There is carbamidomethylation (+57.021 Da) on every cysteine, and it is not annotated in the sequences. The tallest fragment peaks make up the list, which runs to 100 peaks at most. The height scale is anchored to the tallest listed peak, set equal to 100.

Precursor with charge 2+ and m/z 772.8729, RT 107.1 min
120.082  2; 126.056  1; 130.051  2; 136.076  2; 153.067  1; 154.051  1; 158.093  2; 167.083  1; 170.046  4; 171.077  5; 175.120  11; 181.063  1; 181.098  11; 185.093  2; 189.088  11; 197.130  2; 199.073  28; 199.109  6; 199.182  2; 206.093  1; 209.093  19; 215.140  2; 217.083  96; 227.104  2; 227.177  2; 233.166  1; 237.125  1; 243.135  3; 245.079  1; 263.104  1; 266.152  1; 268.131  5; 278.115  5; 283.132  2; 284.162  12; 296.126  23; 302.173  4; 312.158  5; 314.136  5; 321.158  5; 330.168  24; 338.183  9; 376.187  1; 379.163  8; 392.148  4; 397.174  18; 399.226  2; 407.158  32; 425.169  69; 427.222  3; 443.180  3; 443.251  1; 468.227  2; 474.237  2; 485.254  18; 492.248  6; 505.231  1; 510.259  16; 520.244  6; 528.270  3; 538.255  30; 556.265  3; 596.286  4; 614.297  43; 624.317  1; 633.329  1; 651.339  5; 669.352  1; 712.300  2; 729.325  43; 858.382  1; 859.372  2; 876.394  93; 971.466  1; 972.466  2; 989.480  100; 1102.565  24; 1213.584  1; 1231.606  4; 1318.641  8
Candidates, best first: {"EPSEILFDEFYR": "99%"}
Mods: none
Elemental formula: C72H101N15O23
Monoisotopic mass: 1543.7195 Da
Mass error: +7.6 ppm
Observed mass: 1543.731 Da
Order taken from the database: E1-P2
Fragment assignments:
- 120.08: imm. F
- 136.08: imm. Y
- 158.09: y(1)-NH3
- 167.08: int PS-H2O
- 175.12: y(1)
- 185.09: int PS
- 189.09: int SE-CO
- 199.07: int SE-H2O
- 199.11: a(2)
- 199.18: int IL-CO
- 209.09: b(2)-H2O
- 215.14: int EI-CO
- 217.08: int SE
- 227.10: b(2)
- 227.18: int IL
- 243.14: int EI
- 245.08: int DE
- 263.10: int FD
- 296.13: b(3)-H2O
- 312.16: int SEI-H2O
- 314.14: b(3)
- 321.16: y(2)-NH3
- 330.17: int SEI
- 338.18: y(2)
- 376.19: int LFD
- 392.15: int FDE
- 425.17: b(4)-H2O
- 427.22: int PSEI
- 443.18: b(4)
- 443.25: int SEIL
- 468.23: y(3)-NH3
- 485.25: y(3)
- 505.23: int LFDE
- 528.27: a(5)
- 538.26: b(5)-H2O
- 556.27: b(5)
- 596.29: y(4)-H2O
- 614.30: y(4)
- 651.34: b(6)-H2O
- 669.35: b(6)
- 712.30: y(5)-NH3
- 729.33: y(5)
- 858.38: y(6)-H2O
- 859.37: y(6)-NH3
- 876.39: y(6)
- 971.47: y(7)-H2O
- 989.48: y(7)
- 1102.57: y(8)
- 1231.61: y(9)
- 1318.64: y(10)

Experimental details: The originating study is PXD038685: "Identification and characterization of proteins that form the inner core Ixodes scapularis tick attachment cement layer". Organisms in this study: Ixodes scapularis and Oryctolagus cuniculus. The study identifies proteins forming the inner core layer of Ixodes scapularis attachment cement, aiming to find targets whose disruption would prevent tick feeding. Cement was isolated by laser-capture microdissection from cryosections of rabbit skin biopsies at sites where adult female ticks had been attached for 6 h or 24 h, and proteins were identified by LC-MS/MS, with unfed tick mouthparts used for comparison. The sample: extract: urea protein extract, trypsin digest. The protease used was trypsin. The mass spectrometer used for acquisition was Q Exactive HF.